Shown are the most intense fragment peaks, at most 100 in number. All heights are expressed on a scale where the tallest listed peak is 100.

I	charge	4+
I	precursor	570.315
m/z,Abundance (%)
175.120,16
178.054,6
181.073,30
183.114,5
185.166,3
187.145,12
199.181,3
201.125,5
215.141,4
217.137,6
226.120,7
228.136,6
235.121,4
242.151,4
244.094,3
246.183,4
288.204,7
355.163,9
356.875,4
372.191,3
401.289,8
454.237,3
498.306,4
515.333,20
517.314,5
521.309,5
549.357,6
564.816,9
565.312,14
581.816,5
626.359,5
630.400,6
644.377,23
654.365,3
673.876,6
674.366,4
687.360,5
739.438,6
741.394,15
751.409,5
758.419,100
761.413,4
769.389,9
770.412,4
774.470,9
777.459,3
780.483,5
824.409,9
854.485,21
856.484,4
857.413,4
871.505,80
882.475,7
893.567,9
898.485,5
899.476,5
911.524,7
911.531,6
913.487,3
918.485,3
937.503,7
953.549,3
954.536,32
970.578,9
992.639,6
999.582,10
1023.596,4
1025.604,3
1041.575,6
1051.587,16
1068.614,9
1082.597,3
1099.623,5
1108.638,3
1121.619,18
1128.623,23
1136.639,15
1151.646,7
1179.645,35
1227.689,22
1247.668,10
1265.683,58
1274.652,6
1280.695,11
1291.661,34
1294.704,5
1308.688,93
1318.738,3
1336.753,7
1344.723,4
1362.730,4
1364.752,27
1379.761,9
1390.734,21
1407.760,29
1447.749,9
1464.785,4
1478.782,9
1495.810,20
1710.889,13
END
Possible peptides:
  (carb)-HPIKHQGLPQEVLNENLLR (confidence 0.65)
  HPIK(carb)HQGLPQEVLNENLLR (confidence 0.25)
Positional isomers that this scan does not fully resolve.
Organism: Bos taurus
Annotation, taking the likeliest candidate: y1 175.120, b1 181.073, PQ internal 226.120, LN internal 228.136, NE internal 244.094, y2 288.204, PQE internal 355.163, y3 401.289, y4-NH3 498.306, y4 515.333, b10-NH3++ 581.816, y5 644.377, y6-NH3 741.394, y6 758.419, y7-NH3 854.485, y7 871.505, b15++ 882.475, b8-NH3 937.503, y8-NH3 953.549, b8 954.536, y8 970.578, a9 1023.596, b9 1051.587, y9-NH3 1082.597, y9 1099.623, a10 1151.646, b10 1179.645, a11 1280.695, b11-NH3 1291.661, b11 1308.688, a12 1379.761, b12-NH3 1390.734, b12 1407.760

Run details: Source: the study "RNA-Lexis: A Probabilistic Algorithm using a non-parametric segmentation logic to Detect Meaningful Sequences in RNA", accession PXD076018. Sampled organism(s): Homo sapiens. Digestion of the proteins employed trypsin. Spectra from Orbitrap Exploris 480. Processing: isotope clusters collapsed and converted to charge 1; other peaks left as measured.